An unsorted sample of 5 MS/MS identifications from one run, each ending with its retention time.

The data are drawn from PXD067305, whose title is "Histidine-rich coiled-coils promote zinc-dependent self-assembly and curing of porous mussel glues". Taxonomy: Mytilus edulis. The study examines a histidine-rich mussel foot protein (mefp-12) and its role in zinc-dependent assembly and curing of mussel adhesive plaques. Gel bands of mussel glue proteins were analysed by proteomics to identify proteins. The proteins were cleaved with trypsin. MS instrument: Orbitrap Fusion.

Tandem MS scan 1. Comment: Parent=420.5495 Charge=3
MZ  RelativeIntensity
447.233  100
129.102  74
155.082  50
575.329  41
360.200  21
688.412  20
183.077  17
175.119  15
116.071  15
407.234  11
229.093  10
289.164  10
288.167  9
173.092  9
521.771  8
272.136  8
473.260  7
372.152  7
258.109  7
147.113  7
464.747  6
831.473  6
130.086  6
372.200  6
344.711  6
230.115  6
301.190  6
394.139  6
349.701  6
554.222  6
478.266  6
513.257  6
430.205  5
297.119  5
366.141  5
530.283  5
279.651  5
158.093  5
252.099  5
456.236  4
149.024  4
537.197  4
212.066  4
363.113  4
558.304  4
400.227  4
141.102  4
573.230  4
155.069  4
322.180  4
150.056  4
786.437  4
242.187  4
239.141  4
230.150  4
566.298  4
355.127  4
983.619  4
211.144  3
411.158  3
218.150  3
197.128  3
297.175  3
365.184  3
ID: EANNE(me)LKSANR
Probability: 0.90
Peak assignments: [(447.233, "y4"), (575.329, "y5"), (360.200, "y3"), (688.412, "y6"), (183.077, "b2-18"), (175.119, "y1"), (407.234, "y7-18(2+)"), (229.093, "int. NN"), (289.164, "y2"), (288.167, "y5(2+)"), (173.092, "a2"), (521.771, "y9-17(2+)"), (272.136, "y2-17"), (473.260, "y8(2+)"), (372.152, "int. NNE(me)"), (258.109, "int. NE(me)"), (464.747, "y8-17(2+)"), (831.473, "y7"), (344.711, "y6(2+)"), (230.115, "int. NE(me)-28"), (554.222, "b5-18"), (430.205, "y4-17"), (297.119, "b3-18"), (530.283, "y9(2+)"), (279.651, "y5-17(2+)"), (158.093, "y1-17"), (558.304, "y5-17"), (242.187, "int. LK")]
tR = 21.4 min

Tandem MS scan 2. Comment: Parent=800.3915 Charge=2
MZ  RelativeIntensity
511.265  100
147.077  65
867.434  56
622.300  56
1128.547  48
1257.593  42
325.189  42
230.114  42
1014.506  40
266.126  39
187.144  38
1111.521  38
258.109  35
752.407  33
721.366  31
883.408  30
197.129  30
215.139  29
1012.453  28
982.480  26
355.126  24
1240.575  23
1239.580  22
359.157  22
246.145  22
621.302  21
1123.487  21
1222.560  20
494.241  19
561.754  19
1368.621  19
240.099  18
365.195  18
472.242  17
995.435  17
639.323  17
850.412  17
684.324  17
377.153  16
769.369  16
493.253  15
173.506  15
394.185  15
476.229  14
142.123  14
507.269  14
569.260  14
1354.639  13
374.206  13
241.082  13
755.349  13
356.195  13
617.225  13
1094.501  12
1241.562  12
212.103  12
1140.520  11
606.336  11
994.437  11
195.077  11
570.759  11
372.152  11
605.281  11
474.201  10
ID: LTQENFDLQHQVQ
Probability: 0.99
Peak assignments: [(511.265, "y4"), (147.077, "y1"), (867.434, "y7"), (622.300, "y5-17"), (1128.547, "y9"), (1257.593, "y10"), (325.189, "b3-18"), (230.114, "int. TQ"), (1014.506, "y8"), (266.126, "int. QH"), (187.144, "a2"), (1111.521, "y9-17"), (258.109, "int. QE"), (752.407, "y6"), (197.129, "b2-18"), (215.139, "b2"), (1240.575, "y10-17"), (1239.580, "y10-18"), (359.157, "int. TQE"), (246.145, "y2"), (494.241, "y4-17"), (1368.621, "y11-17"), (240.099, "int. QE-18"), (365.195, "int. HQV"), (472.242, "b4"), (639.323, "y5"), (850.412, "y7-17"), (684.324, "y11-18(2+)"), (493.253, "y4-18"), (394.185, "int. QHQ"), (507.269, "int. LQHQ"), (569.260, "b5-17"), (1354.639, "b11"), (374.206, "y3"), (356.195, "y3-18"), (212.103, "int. TQ-18"), (372.152, "int. QEN"), (605.281, "b10-17(2+)")]
tR = 42.2 min

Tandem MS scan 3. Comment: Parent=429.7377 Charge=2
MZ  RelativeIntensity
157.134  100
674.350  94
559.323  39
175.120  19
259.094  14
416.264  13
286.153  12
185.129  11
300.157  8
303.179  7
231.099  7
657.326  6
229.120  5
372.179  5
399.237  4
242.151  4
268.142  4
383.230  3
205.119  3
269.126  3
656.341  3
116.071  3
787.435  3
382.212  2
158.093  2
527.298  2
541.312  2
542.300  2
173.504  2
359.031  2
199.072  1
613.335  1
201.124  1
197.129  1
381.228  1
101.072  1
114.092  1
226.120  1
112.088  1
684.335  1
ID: AIDE(me)LQR
Probability: 0.90
Peak assignments: [(157.134, "a2"), (674.350, "y5"), (559.323, "y4"), (175.120, "y1"), (259.094, "int. DE(me)"), (416.264, "y3"), (286.153, "y2-17"), (185.129, "b2"), (300.157, "b3"), (303.179, "y2"), (231.099, "int. DE(me)-28"), (657.326, "y5-17"), (229.120, "int. ID"), (372.179, "int. IDE(me)"), (399.237, "y3-17"), (242.151, "int. LQ"), (656.341, "y5-18"), (787.435, "y6"), (158.093, "y1-17"), (541.312, "y4-18"), (542.300, "y4-17"), (201.124, "int. ID-28"), (101.072, "Q immonium"), (112.088, "R-17 immonium")]
tR = 33.8 min

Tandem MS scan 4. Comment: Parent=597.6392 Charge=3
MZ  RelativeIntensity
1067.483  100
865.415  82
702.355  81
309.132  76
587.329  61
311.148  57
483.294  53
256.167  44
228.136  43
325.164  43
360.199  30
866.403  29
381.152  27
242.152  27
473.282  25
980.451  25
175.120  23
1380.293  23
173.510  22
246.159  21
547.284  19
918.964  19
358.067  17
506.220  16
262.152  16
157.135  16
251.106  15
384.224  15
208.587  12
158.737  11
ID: VQLAAIQSDYDNLNAR
Probability: 0.99
Peak assignments: [(1067.483, "y9"), (865.415, "y7"), (702.355, "y6"), (587.329, "y5"), (483.294, "b5"), (256.167, "int. LAA"), (228.136, "b2"), (360.199, "y3"), (242.152, "int. QL"), (473.282, "y4"), (980.451, "y8"), (175.120, "y1"), (246.159, "y2"), (384.224, "int. QLAA")]
tR = 49.4 min

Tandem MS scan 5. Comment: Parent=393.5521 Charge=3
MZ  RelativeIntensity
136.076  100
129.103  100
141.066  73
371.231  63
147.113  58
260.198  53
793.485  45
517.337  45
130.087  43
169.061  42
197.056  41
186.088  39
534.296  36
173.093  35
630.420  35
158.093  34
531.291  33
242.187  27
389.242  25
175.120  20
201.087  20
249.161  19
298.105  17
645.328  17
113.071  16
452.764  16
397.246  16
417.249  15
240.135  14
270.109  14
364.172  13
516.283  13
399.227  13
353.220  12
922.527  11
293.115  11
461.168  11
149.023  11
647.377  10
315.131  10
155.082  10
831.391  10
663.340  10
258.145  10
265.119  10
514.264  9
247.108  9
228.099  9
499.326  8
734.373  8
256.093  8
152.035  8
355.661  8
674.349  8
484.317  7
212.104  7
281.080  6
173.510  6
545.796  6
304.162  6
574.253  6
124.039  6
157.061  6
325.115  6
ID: ANAEYLKQ(deam)IK
Probability: 0.99
Peak assignments: [(136.076, "Y immonium"), (129.103, "y1-18"), (371.231, "y3-18"), (147.113, "y1"), (260.198, "y2"), (793.485, "y6"), (517.337, "y4"), (130.087, "y1-17"), (169.061, "b2-17"), (186.088, "b2"), (534.296, "int. EYLK"), (173.093, "int. AE-28"), (630.420, "y5"), (158.093, "a2"), (242.187, "y2-18"), (389.242, "y3"), (201.087, "int. AE"), (452.764, "y7-18(2+)"), (397.246, "y6(2+)"), (922.527, "y7"), (293.115, "int. EY"), (315.131, "int. NAE"), (258.145, "int. KQ(deam)"), (265.119, "int. EY-28"), (499.326, "y4-18"), (484.317, "int. LKQ(deam)I"), (545.796, "y9-17(2+)")]
tR = 31.5 min